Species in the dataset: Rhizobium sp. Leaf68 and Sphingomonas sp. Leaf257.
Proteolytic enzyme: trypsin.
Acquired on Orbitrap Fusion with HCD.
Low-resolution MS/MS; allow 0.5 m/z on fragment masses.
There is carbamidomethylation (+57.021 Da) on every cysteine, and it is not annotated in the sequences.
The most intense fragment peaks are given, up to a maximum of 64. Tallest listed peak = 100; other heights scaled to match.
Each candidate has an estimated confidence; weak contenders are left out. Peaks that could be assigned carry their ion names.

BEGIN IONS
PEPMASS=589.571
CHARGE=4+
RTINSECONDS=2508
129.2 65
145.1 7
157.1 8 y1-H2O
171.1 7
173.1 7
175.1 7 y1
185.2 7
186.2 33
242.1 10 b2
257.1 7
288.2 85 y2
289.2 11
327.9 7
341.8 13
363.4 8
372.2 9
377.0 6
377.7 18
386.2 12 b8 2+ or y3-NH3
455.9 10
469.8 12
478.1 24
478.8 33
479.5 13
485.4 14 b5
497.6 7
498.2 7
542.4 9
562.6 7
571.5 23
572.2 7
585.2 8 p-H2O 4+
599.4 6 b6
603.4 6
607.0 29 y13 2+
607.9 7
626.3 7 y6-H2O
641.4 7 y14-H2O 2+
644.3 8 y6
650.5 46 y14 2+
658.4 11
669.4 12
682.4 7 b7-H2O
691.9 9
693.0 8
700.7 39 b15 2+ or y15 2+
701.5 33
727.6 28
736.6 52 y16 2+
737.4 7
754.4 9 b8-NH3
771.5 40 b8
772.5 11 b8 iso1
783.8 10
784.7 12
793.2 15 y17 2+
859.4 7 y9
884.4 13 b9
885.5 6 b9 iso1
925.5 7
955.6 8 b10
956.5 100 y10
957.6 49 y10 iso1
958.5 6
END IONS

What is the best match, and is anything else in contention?
IKGEGNTAIATSAGKPGGTGAIDLR (prob. 99%)